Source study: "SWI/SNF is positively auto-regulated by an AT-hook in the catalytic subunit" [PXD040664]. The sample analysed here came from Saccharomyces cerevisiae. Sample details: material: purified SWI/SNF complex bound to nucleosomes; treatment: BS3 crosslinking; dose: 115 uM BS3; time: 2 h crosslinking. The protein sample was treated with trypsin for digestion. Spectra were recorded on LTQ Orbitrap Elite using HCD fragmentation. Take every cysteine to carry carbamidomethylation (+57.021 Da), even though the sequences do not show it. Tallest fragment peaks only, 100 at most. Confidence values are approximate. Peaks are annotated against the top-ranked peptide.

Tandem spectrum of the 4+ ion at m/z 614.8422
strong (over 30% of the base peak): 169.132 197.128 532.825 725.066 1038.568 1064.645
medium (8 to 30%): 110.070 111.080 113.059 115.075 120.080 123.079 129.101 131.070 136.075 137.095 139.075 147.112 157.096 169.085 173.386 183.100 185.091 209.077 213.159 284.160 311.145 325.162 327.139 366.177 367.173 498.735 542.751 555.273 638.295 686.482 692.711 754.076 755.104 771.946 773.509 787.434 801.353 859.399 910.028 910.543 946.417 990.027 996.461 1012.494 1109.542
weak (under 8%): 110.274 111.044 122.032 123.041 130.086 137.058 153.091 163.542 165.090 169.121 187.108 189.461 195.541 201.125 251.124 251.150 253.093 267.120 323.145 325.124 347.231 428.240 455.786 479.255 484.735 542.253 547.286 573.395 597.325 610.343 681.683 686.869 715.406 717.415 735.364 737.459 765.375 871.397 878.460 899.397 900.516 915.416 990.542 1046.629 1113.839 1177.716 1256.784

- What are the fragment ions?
  110.070 → H immonium
129.101 → y1-H2O
130.086 → y1-NH3
136.075 → Y immonium
147.112 → y1
157.096 → SP-CO internal
169.132 → a2
185.091 → SP internal
187.108 → VS internal
197.128 → b2
201.125 → SL internal
251.150 → HI internal
253.093 → DH internal
284.160 → b3
347.231 → y3
366.177 → IDH internal
455.786 → y8++
532.825 → y10++
573.395 → y5
610.343 → precursor-H2O++++
638.295 → b6
686.482 → y6
692.711 → y18+++
715.406 → y13++
725.066 → y19+++
754.076 → y20+++
771.946 → y14++
773.509 → y7
801.353 → b7
910.028 → y16++
990.027 → y17++
1038.568 → y18++
1046.629 → y10-H2O
1064.645 → y10
1177.716 → y11

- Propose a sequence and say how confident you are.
  PVSPPCYIIDHIPGHSLLLSIK
Certainty: high

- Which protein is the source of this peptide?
  SWI/SNF chromatin-remodeling complex subunit SNF5 (SNF5, P18480), residues 769 to 790.

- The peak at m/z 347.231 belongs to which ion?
  The ion y3 accounts for m/z 347.231: the last 3 residues (SIK), charge 1+.

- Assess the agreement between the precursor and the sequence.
  Computed m/z 614.8397, giving +4.0 ppm error.

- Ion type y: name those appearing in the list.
  y1, y3, y5, y6, y7, y8, y10, y11, y13, y14, y16, y17, y18, y19 and y20.